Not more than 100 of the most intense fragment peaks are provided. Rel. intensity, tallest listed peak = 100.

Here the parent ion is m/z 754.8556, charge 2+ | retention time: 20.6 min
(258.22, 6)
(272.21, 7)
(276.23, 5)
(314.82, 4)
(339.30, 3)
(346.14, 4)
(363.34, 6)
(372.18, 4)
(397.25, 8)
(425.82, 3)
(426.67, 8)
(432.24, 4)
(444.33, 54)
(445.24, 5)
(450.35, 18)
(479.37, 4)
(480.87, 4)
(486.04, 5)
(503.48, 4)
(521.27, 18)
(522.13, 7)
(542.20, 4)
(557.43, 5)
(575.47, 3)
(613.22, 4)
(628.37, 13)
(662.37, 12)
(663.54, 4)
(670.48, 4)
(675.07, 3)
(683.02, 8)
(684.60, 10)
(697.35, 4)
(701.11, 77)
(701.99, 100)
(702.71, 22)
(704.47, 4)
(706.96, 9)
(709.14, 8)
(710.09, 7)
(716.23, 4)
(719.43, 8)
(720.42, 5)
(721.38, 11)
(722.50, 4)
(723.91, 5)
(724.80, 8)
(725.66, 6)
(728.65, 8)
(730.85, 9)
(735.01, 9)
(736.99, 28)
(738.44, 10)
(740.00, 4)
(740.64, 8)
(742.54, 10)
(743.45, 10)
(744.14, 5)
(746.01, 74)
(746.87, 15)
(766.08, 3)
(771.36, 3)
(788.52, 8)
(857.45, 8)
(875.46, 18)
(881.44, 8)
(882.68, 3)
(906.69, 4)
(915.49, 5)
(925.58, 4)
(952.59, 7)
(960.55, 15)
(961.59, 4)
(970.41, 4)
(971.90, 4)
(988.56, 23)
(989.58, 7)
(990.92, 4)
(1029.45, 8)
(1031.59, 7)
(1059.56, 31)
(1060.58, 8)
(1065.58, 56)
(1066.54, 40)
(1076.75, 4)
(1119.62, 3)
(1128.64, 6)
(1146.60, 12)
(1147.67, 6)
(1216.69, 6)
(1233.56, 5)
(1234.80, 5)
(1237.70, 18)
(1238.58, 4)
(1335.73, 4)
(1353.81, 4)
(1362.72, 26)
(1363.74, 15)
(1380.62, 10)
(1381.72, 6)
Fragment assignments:
258.22 y2-H2O
272.21 b2
276.23 y2
363.34 y3
444.33 b4
445.24 b4+i
450.35 y4
521.27 y5
522.13 y5+i
557.43 b5
628.37 b6
704.47 y7-NH3
721.38 y7
722.50 y7+i
746.01 prec-H2O²⁺
771.36 b7-NH3
788.52 b7
857.45 b8-H2O
875.46 b8
881.44 y8
952.59 y9
960.55 a9
988.56 b9
989.58 b9+i
1031.59 a10
1059.56 b10
1060.58 b10+i
1065.58 y10
1066.54 y10+i
1128.64 b11-H2O
1146.60 b11
1147.67 b11+i
1216.69 b12-NH3
1233.56 b12
1237.70 y12
1238.58 y12+i
1335.73 y13-NH3
1362.72 b13
1363.74 b13+i
Top candidate: RDGDIAC[Carbamidomethyl]SIASSEK [0.99]
Mods: carbamidomethylation on C7
Share of listed intensity explained: 51%
Cleavages seen: 11 of 13
From protein: UDP-glucose 4-epimerase (B2M23_07310, A0AAC9QT07)
Residues: 281-294
Species: Eubacterium limosum
Neutral mass: 1507.697 Da
Order not shown by the fragments: R1-D2, G3-D4

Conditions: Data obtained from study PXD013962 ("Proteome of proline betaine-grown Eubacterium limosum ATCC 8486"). The origin of the sample is Eubacterium limosum. Protein cleavage by trypsin. Run on Orbitrap Fusion. Fragments were measured at unit resolution, so match them within 0.5 m/z.